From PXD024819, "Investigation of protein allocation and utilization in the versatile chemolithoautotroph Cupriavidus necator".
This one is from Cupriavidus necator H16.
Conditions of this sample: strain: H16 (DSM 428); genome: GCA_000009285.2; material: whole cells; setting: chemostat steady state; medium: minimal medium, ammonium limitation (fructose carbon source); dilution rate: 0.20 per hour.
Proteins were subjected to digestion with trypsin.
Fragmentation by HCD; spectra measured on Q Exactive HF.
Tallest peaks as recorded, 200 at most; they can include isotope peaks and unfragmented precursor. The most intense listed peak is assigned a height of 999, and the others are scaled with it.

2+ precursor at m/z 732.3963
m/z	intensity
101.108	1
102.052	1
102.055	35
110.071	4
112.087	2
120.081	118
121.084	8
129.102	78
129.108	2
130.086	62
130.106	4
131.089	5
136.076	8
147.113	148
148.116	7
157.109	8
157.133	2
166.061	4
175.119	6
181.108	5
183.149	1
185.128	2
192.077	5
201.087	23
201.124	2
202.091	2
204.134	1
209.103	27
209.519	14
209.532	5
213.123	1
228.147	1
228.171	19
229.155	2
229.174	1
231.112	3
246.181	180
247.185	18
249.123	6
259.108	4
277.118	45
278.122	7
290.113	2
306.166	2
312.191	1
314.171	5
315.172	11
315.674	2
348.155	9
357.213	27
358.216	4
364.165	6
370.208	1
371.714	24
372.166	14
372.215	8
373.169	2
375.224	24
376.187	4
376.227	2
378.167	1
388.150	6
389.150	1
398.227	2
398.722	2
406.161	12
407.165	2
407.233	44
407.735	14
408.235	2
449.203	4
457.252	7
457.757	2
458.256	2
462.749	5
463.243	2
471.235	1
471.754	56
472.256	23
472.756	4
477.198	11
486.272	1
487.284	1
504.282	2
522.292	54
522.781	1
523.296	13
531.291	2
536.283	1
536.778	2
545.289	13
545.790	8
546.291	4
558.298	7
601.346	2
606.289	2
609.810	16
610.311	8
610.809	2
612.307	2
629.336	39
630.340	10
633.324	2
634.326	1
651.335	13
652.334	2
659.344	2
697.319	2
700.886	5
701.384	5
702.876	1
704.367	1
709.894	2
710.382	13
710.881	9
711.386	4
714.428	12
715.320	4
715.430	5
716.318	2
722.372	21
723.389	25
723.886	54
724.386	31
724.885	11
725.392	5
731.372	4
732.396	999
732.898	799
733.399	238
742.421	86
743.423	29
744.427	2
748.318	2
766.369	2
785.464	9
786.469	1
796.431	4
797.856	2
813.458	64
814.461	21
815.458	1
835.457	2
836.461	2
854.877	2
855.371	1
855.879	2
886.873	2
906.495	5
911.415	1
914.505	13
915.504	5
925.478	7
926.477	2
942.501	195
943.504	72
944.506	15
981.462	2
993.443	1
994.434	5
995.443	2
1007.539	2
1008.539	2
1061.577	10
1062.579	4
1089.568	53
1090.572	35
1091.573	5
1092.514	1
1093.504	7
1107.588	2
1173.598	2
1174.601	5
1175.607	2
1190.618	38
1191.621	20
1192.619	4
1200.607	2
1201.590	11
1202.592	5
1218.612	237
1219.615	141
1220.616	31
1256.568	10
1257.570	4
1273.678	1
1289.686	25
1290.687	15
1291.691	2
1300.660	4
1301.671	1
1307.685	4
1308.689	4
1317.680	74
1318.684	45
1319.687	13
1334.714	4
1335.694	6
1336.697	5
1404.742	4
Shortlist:
* RATQTAIAEFEVK (prob. 99%)
Modified residues: none; Chemical formula: C64H106N18O21; Precursor error: +0.0 ppm; Cleavages seen: 11 of 12; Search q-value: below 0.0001; Organism: Cupriavidus necator; Order not fixed by the main ion series: T3-Q4
Assigned peaks: 147.11 = y1, 246.18 = y2, 375.22 = y3, 522.29 = y4, 651.34 = y5, 722.37 = y6, 835.46 = y7, 906.50 = y8, 1007.54 = y9, 1307.69 = y12, 228.15 = b2, 457.25 = b4, 558.30 = b5, 629.34 = b6, 315.17 = b6^2, 742.42 = b7, 371.71 = b7^2, 813.46 = b8, 407.23 = b8^2, 942.50 = b9, 471.75 = b9^2, 1089.57 = b10, 545.29 = b10^2, 1218.61 = b11, 609.81 = b11^2, 1317.68 = b12, 659.34 = b12^2, 129.10 = y1-H2O, 130.09 = y1-NH3, 228.17 = y2-H2O, 229.16 = y2-NH3, 357.21 = y3-H2O, 504.28 = y4-H2O, 633.32 = y5-H2O, 704.37 = y6-H2O, 612.31 = b6-NH3, 306.17 = b6-H2O^2, 796.43 = b8-NH3, 398.23 = b8-H2O^2, 398.72 = b8-NH3^2, 925.48 = b9-NH3, 462.75 = b9-H2O^2, 463.24 = b9-NH3^2, 536.28 = b10-H2O^2, 536.78 = b10-NH3^2, 1200.61 = b11-H2O, 1201.59 = b11-NH3, 1300.66 = b12-NH3, 601.35 = a6, 714.43 = a7, 785.46 = a8, 914.51 = a9, 1061.58 = a10, 1190.62 = a11, 1289.69 = a12, 723.39 = precursor-H2O^2, 723.89 = precursor-NH3^2, 732.40 = precursor^2, 157.13 = AI-CO internal, 185.13 = AI internal, 201.09 = AE internal, 249.12 = EF-CO internal, 259.11 = EF-H2O internal, 277.12 = EF internal, 314.17 = IAE internal, 348.16 = AEF internal, 376.19 = FEV internal, 388.15 = EFE-H2O internal, 406.16 = EFE internal, 477.20 = AEFE internal, 101.11 = imm. K, 102.06 = imm. E, 112.09 = imm. R-NH3, 120.08 = imm. F, 121.08 = imm. F isotope, 130.11 = y1-H2O isotope, 131.09 = y1-NH3 isotope, 148.12 = y1 isotope, 202.09 = AE internal isotope, 229.17 = y2-H2O isotope, 247.19 = y2 isotope, 278.12 = EF internal isotope, 315.67 = b6^2 isotope, 358.22 = y3-H2O isotope, 372.22 = b7^2 isotope, 376.23 = y3 isotope, 389.15 = EFE-H2O internal isotope, 407.17 = EFE internal isotope, 407.74 = b8^2 isotope, 408.24 = b8^2 2nd isotope, 458.26 = b4 isotope, 472.26 = b9^2 isotope, 472.76 = b9^2 2nd isotope, 523.30 = y4 isotope, 545.79 = b10^2 isotope, 546.29 = b10^2 2nd isotope, 610.31 = b11^2 isotope, 610.81 = b11^2 2nd isotope, 630.34 = b6 isotope, 634.33 = y5-H2O isotope, 652.33 = y5 isotope, 715.43 = a7 isotope, 724.39 = precursor-NH3^2 isotope, 724.89 = precursor-NH3^2 2nd isotope, 725.39 = precursor-NH3^2 3rd isotope, 732.90 = precursor^2 isotope, 733.40 = precursor^2 2nd isotope, 743.42 = b7 isotope, 744.43 = b7 2nd isotope, 786.47 = a8 isotope, 814.46 = b8 isotope, 815.46 = b8 2nd isotope, 836.46 = y7 isotope, 915.50 = a9 isotope, 926.48 = b9-NH3 isotope, 943.50 = b9 isotope, 944.51 = b9 2nd isotope, 1008.54 = y9 isotope, 1062.58 = a10 isotope, 1090.57 = b10 isotope, 1091.57 = b10 2nd isotope, 1191.62 = a11 isotope, 1192.62 = a11 2nd isotope, 1202.59 = b11-NH3 isotope, 1219.62 = b11 isotope, 1220.62 = b11 2nd isotope, 1290.69 = a12 isotope, 1291.69 = a12 2nd isotope, 1301.67 = b12-NH3 isotope, 1308.69 = y12 isotope, 1318.68 = b12 isotope, 1319.69 = b12 2nd isotope